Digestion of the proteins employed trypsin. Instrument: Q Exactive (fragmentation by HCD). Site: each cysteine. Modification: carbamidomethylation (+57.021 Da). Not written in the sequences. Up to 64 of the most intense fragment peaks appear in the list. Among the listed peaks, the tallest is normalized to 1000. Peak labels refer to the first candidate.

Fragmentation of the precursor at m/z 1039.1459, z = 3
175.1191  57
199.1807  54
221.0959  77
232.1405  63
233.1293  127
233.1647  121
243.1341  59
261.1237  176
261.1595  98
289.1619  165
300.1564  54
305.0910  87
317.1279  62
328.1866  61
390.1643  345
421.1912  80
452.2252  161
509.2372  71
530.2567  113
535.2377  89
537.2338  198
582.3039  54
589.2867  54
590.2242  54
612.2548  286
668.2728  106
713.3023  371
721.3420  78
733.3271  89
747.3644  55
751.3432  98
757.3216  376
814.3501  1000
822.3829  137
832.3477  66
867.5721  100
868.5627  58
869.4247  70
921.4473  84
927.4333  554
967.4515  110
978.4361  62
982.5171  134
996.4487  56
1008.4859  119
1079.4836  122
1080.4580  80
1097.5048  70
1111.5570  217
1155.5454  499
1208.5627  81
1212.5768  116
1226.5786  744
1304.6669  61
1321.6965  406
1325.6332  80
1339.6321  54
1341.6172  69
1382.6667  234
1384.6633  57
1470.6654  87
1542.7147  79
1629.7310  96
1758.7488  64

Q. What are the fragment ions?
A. 175.12 is y1 +R, 232.14 is y2 +G, 289.16 is y3 +G, 452.23 is y4 +Y, 612.25 is y5 +C, 713.30 is y6 +T, 814.35 is y7 +T, 927.43 is y8 +I, 1155.55 is y10 +DL, 1226.58 is y11 +A, 1382.67 is y13 +GV, 1542.71 is y14 +C, 1629.73 is y15 +S, 261.16 is b2 +LF, 421.19 is b3 +C, 751.34 is b7, 996.45 is b10 +SSA, 1097.50 is b11 +T, 1208.56 is y11-H2O, 733.33 is b7-H2O, 978.44 is b10-H2O, 1079.48 is b11-H2O, 1339.63 is b13-H2O, 233.16 is a2, 243.13 is int. LE, 300.16 is int. ADL, 305.09 is int. CSG, 317.13 is int. CGV

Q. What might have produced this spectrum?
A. LFCSGSVSSATFLESCGVADLITTCYGGR
Posterior probability: 99%

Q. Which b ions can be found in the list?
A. b2, b3, b7, b10 and b11.